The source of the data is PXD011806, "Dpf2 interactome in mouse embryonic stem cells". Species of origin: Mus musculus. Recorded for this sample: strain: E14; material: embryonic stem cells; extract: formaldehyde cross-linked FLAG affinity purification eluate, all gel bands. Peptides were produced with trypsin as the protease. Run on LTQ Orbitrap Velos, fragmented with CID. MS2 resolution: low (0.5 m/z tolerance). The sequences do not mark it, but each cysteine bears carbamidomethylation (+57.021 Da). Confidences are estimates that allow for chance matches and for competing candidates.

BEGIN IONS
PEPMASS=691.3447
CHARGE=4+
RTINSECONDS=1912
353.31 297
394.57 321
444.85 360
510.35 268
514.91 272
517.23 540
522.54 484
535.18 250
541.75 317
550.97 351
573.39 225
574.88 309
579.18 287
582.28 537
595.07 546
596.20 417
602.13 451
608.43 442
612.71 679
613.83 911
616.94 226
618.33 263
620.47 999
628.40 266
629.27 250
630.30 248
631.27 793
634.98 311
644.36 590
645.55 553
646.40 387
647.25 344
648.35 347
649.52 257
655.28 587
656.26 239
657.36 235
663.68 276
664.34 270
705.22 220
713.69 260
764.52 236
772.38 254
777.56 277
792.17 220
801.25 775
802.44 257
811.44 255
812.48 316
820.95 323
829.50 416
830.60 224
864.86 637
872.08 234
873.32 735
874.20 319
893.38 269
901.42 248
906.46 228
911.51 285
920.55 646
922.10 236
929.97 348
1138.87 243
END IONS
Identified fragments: no assignments
Shortlist: none found
Measured neutral mass: 2761.350 Da